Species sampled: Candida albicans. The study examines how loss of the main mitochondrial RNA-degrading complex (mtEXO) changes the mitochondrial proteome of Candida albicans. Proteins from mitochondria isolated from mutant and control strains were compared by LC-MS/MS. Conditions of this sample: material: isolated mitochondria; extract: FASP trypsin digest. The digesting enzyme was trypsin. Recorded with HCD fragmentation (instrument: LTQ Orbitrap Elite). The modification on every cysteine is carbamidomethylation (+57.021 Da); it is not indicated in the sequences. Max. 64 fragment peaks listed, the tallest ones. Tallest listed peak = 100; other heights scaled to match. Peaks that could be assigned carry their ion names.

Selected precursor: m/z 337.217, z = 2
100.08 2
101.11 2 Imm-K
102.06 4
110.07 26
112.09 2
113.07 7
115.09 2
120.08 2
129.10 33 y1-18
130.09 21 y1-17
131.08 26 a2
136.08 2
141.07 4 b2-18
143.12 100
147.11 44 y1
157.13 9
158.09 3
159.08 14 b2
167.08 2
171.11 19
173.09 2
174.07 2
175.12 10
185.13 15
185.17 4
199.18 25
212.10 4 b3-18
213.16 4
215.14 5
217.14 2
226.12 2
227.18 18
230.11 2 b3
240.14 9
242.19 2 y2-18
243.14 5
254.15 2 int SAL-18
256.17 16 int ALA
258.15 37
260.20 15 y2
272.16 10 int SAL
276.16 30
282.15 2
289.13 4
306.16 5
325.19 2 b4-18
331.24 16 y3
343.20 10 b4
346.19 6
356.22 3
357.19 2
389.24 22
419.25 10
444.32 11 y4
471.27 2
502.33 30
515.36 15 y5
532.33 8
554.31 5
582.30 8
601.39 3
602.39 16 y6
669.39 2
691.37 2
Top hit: ASALALK [confident]
Mods: none | Explained intensity: 36% | Cleavages seen: 6 of 6 | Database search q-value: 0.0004 | Measured neutral mass: 672.419 Da